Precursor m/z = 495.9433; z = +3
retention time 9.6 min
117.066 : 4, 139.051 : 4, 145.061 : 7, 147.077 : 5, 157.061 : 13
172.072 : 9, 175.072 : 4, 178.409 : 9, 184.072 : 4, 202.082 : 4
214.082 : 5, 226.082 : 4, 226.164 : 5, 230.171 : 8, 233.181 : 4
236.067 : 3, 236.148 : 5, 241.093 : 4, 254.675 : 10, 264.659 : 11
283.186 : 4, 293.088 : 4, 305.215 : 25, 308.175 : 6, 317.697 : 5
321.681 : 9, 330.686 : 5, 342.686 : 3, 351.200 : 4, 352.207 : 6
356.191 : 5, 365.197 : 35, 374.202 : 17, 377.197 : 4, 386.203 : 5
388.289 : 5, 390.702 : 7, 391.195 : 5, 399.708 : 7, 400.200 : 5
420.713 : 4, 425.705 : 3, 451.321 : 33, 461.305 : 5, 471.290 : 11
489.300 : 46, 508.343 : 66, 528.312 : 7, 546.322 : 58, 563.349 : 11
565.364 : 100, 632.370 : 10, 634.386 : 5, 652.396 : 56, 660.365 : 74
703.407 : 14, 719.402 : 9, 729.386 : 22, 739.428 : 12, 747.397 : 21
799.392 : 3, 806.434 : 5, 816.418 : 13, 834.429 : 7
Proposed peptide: (+304.21)-PSGNSSSGGK(+304.21) (0.99)
Mods: a TMTpro tag on the N-terminus and a TMTpro tag on K10
Formula: C49[13C]14H106N14[15N]4O22
Theoretical neutral mass: 1484.8080 Da
Precursor mass error: +0.0 ppm
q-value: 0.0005
Neutral mass: 1484.808 Da
Residues the ladder does not order: P1-S2
Ion assignments:
- y1+ +K(+304.21), 451.321
- y1++, 226.164
- y2+ +G, 508.343
- y2++, 254.675
- y3+ +G, 565.364
- y3++, 283.186
- y4+ +S, 652.396
- y5+ +S, 739.428
- b2+ +(+304.21)-PS, 489.300
- b3+ +G, 546.322
- b4+ +N, 660.365
- b5+ +S, 747.397
- b6+ +S, 834.429
- y4-H2O+, 634.386
- y4-H2O++, 317.697
- b2-H2O+, 471.290
- b3-H2O+, 528.312
- b5-H2O+, 729.386
- b6-H2O+, 816.418
- a2+, 461.305
- a4+, 632.370
- a5+, 719.402
- a6+, 806.434
- internal-SG-CO, 117.066
- internal-SG, 145.061
- internal-SS-CO, 147.077
- internal-SS-H2O, 157.061
- internal-GN, 172.072
- internal-SS, 175.072
- internal-NS-H2O, 184.072
- internal-NS, 202.082
- intact tag, 305.215

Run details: Taxon: Homo sapiens. Experimental condition: strain: HCT116; material: cell lysate; extract: soluble fraction after 48-58 °C heat gradient; multiplexed treatments: water control, O-acetyl-ADP-ribose, ADP-ribose, nicotinamide, NAD, AMP (1 mM each). Enzyme: trypsin. Precursors were fragmented using HCD; instrument: Orbitrap Fusion Lumos.